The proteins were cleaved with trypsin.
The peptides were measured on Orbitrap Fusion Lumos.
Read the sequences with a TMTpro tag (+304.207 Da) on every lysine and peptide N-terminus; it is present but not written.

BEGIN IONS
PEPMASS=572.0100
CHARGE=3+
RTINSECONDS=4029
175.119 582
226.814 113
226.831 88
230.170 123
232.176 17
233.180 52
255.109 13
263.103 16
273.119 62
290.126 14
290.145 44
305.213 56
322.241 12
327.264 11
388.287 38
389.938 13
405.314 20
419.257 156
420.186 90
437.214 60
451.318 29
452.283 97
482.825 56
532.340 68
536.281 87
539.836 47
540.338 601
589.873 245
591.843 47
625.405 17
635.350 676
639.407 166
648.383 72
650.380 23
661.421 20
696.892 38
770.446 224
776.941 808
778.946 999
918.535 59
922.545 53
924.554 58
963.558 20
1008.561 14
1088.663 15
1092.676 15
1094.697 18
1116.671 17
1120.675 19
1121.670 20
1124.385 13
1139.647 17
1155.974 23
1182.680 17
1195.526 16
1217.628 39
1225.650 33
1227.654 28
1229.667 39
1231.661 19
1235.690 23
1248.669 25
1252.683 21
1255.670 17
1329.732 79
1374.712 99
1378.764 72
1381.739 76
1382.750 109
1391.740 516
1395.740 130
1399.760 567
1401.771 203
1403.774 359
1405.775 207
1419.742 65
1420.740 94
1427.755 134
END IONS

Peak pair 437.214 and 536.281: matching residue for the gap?
For a gap of 99.067, the match is valine (V), with residue mass 99.068.

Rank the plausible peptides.
NIKDVVFDR
Estimated confidence: 0.99
Alternatives: none in contention

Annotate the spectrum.
175.12 (y1); 273.12 (y2-NH3); 290.15 (y2); 305.21 (cleaved tag); 419.26 (b1); 420.19 (y3-NH3); 437.21 (y3); 482.83 (b3++); 532.34 (b2); 536.28 (y4); 540.34 (b4++); 589.87 (b5++); 591.84 (y7++); 635.35 (y5); 639.41 (b6++); 648.38 (y8++); 661.42 (internal IKD); 1182.68 (y7)

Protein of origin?
Large ribosomal subunit protein uL18 (rplR, Q6MJ28), residues 90 to 98.

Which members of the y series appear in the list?
y1, y2, y3, y4, y5, y7 and y8.

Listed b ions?
b1, b2, b3, b4, b5 and b6.